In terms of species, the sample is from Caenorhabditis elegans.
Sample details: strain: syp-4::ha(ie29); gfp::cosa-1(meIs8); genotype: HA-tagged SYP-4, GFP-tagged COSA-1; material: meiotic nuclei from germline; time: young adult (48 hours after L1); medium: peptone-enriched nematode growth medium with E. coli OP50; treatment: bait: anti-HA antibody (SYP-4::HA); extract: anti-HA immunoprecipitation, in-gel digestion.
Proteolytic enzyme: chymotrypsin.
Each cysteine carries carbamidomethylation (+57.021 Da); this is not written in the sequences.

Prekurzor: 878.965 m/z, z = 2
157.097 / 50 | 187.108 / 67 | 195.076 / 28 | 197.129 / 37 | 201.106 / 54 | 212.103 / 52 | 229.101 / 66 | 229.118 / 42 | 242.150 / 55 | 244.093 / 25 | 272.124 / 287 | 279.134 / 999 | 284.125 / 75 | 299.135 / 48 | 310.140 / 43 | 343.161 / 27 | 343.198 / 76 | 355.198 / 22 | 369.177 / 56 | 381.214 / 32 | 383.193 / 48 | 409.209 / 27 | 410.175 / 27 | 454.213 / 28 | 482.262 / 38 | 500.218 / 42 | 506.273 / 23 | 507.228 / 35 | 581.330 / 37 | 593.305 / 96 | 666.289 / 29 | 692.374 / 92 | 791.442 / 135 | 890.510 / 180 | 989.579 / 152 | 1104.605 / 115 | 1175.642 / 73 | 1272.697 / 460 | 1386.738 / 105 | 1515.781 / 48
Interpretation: AAVENPADVVVVSARPY [confident, 99%]
Molecular formula: C78H125N21O25; Calculated monoisotopic mass: 1755.9155 Da; Matched intensity: 75%; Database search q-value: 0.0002; Protein match: Small ribosomal subunit protein uS2 (rps-0, P46769); Precursor neutral mass: 1755.915 Da; Order not fixed by the main ion series: A1-V3, A14-R15, P16-Y17
What each peak is: VS internal at 187.108; NP internal at 212.103; VE internal at 229.118; b3 at 242.150; EN internal at 244.093; y2 at 279.134; PAD internal at 284.125; VEN internal at 343.161; PADV internal at 383.193; PADVV internal at 482.262; y4 at 506.273; PADVVV internal at 581.330; y5 at 593.305; y6 at 692.374; y7 at 791.442; y8 at 890.510; y9 at 989.579; y10 at 1104.605; y11 at 1175.642; y12 at 1272.697; y13 at 1386.738; y14 at 1515.781